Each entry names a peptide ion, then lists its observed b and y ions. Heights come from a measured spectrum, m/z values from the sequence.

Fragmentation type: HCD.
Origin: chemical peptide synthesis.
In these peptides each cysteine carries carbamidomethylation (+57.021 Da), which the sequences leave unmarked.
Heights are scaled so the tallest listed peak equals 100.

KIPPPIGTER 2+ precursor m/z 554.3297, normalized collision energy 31
175.119 : 2 "y1" / 242.186 : 3 "b2" /
336.687 : 6 "y6++" / 339.239 : 1 "b3" /
385.214 : 31 "y7++" / 433.740 : 100 "y8++" /
462.231 : 2 "y4" / 490.282 : 1 "y9++" /
575.315 : 1 "y5" / 672.367 : 13 "y6" /
769.420 : 10 "y7" / 866.473 : 29 "y8" /
979.557 : 1 "y9"

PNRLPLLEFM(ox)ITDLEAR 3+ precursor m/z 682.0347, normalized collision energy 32
175.119 : 7 "y1" / 212.103 : 1 "b2" /
241.148 : 1 "b4++" / 246.156 : 19 "y2" /
289.674 : 6 "b5++" / 346.216 : 15 "b6++" /
352.682 : 1 "y6++" / 368.204 : 8 "b3" /
375.199 : 8 "y3" / 402.758 : 11 "b7++" /
467.279 : 32 "b8++" / 481.288 : 17 "b4" /
482.742 : 3 "y8++" / 488.283 : 27 "y4" /
540.814 : 28 "b9++" / 556.276 : 9 "y9++" /
578.341 : 1 "b5" / 603.310 : 30 "y5" /
614.331 : 24 "b10++" / 670.873 : 2 "b11++" /
691.425 : 31 "b6" / 704.357 : 100 "y6" /
778.911 : 3 "b13++" / 782.408 : 1 "y13++" /
804.509 : 27 "b7" / 817.441 : 75 "y7" /
933.552 : 53 "b8" / 964.477 : 22 "y8" /
974.022 : 2 "y16++" / 1080.620 : 13 "b9" /
1111.545 : 13 "y9" / 1227.655 : 5 "b10" /
1240.588 : 5 "y10" / 1353.672 : 1 "y11"

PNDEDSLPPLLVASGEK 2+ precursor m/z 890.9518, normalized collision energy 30
147.113 : 3 "y1" / 212.103 : 11 "b2" /
327.130 : 16 "b3" / 333.177 : 2 "y3" /
420.209 : 4 "y4" / 456.173 : 10 "b4" /
491.246 : 9 "y5" / 505.798 : 2 "y10++" /
571.199 : 17 "b5" / 590.314 : 6 "y6" /
658.231 : 5 "b6" / 703.398 : 4 "y7" /
771.316 : 6 "b7" / 913.535 : 8 "y9" /
1010.588 : 100 "y10" / 1123.672 : 5 "y11" /
1191.589 : 2 "b11" / 1210.704 : 7 "y12" /
1325.731 : 6 "y13" / 1569.801 : 5 "y15"

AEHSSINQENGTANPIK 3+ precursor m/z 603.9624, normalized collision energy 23
147.113 : 10 "y1" / 201.087 : 1 "b2" /
260.197 : 1 "y2" / 313.151 : 1 "b6++" /
322.192 : 1 "y6++" / 338.146 : 4 "b3" /
350.703 : 1 "y7++" / 357.250 : 23 "y3" /
370.172 : 12 "b7++" / 407.725 : 10 "y8++" /
434.201 : 41 "b8++" / 471.293 : 10 "y4" /
472.246 : 3 "y9++" / 498.723 : 47 "b9++" /
512.210 : 6 "b5" / 536.275 : 8 "y10++" /
542.330 : 26 "y5" / 555.744 : 14 "b10++" /
584.255 : 11 "b11++" / 593.297 : 13 "y11++" /
625.294 : 23 "b6" / 634.779 : 4 "b12++" /
643.377 : 19 "y6" / 700.399 : 64 "y7" /
727.319 : 6 "b14++" / 739.337 : 36 "b7" /
775.845 : 1 "b15++" / 805.400 : 1 "y15++" /
814.442 : 100 "y8" / 832.387 : 2 "b16++" /
867.396 : 25 "b8" / 943.484 : 24 "y9" /
996.438 : 16 "b9" / 1071.543 : 3 "y10"

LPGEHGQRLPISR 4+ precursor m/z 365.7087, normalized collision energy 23
175.119 : 1 "y1" / 211.144 : 1 "b2" /
236.648 : 1 "y4++" / 262.151 : 1 "y2" /
267.637 : 1 "b5++" / 292.488 : 1 "b8+++" /
330.182 : 1 "b9+++" / 355.209 : 1 "y9+++" /
362.533 : 1 "b10+++" / 371.240 : 1 "y6++" /
375.235 : 1 "y3" / 398.223 : 1 "y10+++" /
417.230 : 9 "y11+++" / 435.269 : 1 "y7++" /
438.228 : 1 "b8++" / 449.581 : 100 "y12+++" /
463.780 : 4 "y8++" / 472.288 : 1 "y4" /
532.310 : 3 "y9++" / 543.296 : 1 "b10++" /
585.372 : 1 "y5" / 596.831 : 1 "y10++" /
625.342 : 5 "y11++"

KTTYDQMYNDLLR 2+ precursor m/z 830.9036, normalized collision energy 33
175.119 : 100 "y1" / 230.150 : 12 "b2" /
288.203 : 18 "y2" / 401.287 : 71 "y3" /
516.314 : 10 "y4" / 609.288 : 5 "b5" /
630.357 : 14 "y5" / 793.420 : 40 "y6"

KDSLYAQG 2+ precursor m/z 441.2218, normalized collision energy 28
204.098 : 21 "y2" / 244.129 : 24 "b2" /
275.135 : 8 "y3" / 304.158 : 8 "b5++" /
339.676 : 19 "b6++" / 444.245 : 41 "b4" /
607.309 : 100 "b5" / 678.346 : 69 "b6"

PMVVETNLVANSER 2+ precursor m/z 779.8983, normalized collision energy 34
175.119 : 73 "y1" / 229.101 : 100 "b2" /
328.169 : 60 "b3" / 391.194 : 8 "y3" /
427.237 : 11 "b4" / 505.237 : 7 "y4" /
576.274 : 23 "y5" / 675.342 : 19 "y6" /
788.426 : 14 "y7" / 902.469 : 20 "y8" /
1003.517 : 39 "y9" / 1132.559 : 45 "y10" /
1231.628 : 45 "y11" / 1330.696 : 35 "y12" /
1461.737 : 8 "y13"

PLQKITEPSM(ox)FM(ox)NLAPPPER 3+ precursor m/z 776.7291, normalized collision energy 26
175.119 : 2 "y1" / 211.144 : 3 "b2" /
249.637 : 2 "y4++" / 298.164 : 23 "y5++" /
333.682 : 1 "y6++" / 339.203 : 5 "b3" /
401.214 : 4 "y3" / 454.266 : 1 "b8++" /
467.298 : 4 "b4" / 498.267 : 11 "y4" /
520.763 : 1 "y9++" / 571.300 : 2 "b10++" /
580.382 : 5 "b5" / 594.298 : 1 "y10++" /
595.320 : 100 "y5" / 644.834 : 3 "b11++" /
666.357 : 44 "y6" / 667.815 : 1 "y11++" /
681.429 : 5 "b6" / 718.352 : 4 "b12++" /
759.858 : 9 "y13++" / 775.373 : 12 "b13++" /
779.441 : 7 "y7" / 810.472 : 20 "b7" /
824.379 : 2 "y14++" / 831.915 : 15 "b14++" /
867.434 : 11 "b15++" / 874.903 : 1 "y15++" /
893.484 : 10 "y8" / 915.960 : 1 "b16++" /
994.557 : 1 "b9" / 1040.519 : 3 "y9" /
1059.522 : 1 "y18++" / 1141.592 : 2 "b10" /
1187.588 : 1 "y10" / 1288.661 : 1 "b11" /
1334.623 : 1 "y11" / 1435.696 : 1 "b12" /
1733.860 : 3 "b15"

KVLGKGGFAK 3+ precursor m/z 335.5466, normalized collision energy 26
147.113 : 34 "y1" / 218.150 : 23 "y2" /
304.182 : 10 "y6++" / 332.692 : 31 "y7++" /
389.235 : 100 "y8++" / 438.769 : 59 "y9++" /
479.261 : 65 "y5" / 664.378 : 72 "y7" /
777.462 : 26 "y8"

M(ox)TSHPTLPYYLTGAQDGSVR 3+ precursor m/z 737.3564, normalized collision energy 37
175.119 : 45 "y1" / 418.241 : 66 "y4" /
441.213 : 17 "b8++" / 473.181 : 28 "b4" /
533.268 : 29 "y5" / 661.326 : 28 "y6" /
671.282 : 10 "b6" / 732.363 : 31 "y7" /
784.366 : 59 "b7" / 789.385 : 100 "y8" /
890.433 : 83 "y9" / 981.489 : 9 "y18++" /
1003.517 : 30 "y10" / 1044.482 : 70 "b9" /
1207.545 : 26 "b10"

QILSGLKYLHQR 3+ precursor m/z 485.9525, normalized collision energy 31
175.119 : 10 "y1" / 220.622 : 8 "y3++" /
242.150 : 7 "b2" / 277.164 : 4 "y4++" /
303.178 : 14 "y2" / 355.234 : 1 "b3" /
358.696 : 8 "y5++" / 422.743 : 20 "y6++" /
440.236 : 39 "y3" / 479.285 : 9 "y7++" /
507.796 : 31 "y8++" / 508.811 : 2 "b9++" /
551.312 : 100 "y9++" / 553.320 : 36 "y4" /
577.340 : 1 "b10++" / 607.854 : 77 "y10++" /
641.369 : 1 "b11++" / 664.396 : 7 "y11++" /
716.384 : 53 "y5" / 844.479 : 13 "y6" /
957.563 : 1 "y7" / 1014.584 : 2 "y8" /
1101.616 : 2 "y9"